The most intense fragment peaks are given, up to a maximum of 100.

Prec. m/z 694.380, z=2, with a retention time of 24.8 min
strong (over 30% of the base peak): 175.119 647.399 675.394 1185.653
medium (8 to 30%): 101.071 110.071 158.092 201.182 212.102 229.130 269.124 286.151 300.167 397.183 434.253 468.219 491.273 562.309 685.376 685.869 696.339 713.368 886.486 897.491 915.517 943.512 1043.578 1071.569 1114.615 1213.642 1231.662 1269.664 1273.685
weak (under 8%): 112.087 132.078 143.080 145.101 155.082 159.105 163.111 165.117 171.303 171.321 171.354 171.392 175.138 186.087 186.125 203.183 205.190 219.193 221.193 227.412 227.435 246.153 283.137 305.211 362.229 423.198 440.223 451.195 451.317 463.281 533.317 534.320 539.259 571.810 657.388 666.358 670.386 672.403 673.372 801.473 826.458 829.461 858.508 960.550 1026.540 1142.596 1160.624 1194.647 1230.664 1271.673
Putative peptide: [+304.2054]-E[+57.0215]ALPGGGQAAR
Posterior probability: 0.90
Modifications: an iTRAQ 8-plex tag on the N-terminus and carbamidomethylation on E1
Formula: C51[13C]7H98N19[15N]O19
Explained intensity: 73%
From protein: Putative protein-lysine deacylase ABHD14B (ABHD14B, A0A452FQK4)
Residues the ladder does not order: P4-G5
Annotation:
101.071,Q immonium
112.087,R-NH3 immonium
143.080,int. AA
155.082,int. PG
158.092,y1-NH3
175.119,y1
186.087,int. GQ
212.102,int. PGG
229.130,y2-NH3
246.153,y2
269.124,int. PGGG
300.167,y3-NH3
305.211,whole tag
397.183,int. PGGGQ
463.281,a1
468.219,int. PGGGQA
491.273,b1
534.320,a2
562.309,b2
647.399,a3
657.388,b3-H2O
675.394,b3
685.376,precursor-H2O^2
685.869,precursor-NH3^2
696.339,y8-NH3
713.368,y8
801.473,a5
826.458,y9
829.461,b5
886.486,b6
897.491,y10
915.517,a7
943.512,b7
1043.578,a8
1071.569,b8
1114.615,a9
1142.596,b9
1185.653,a10
1213.642,b10

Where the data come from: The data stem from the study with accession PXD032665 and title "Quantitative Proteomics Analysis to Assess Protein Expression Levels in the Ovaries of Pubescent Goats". Origin (species): Capra hircus. Conditions of this sample: strain: Anhui white goat; material: ovary; itraq mix: prepubertal and pubertal ovaries. Proteins were subjected to digestion with trypsin. Spectra were acquired on Q Exactive HF.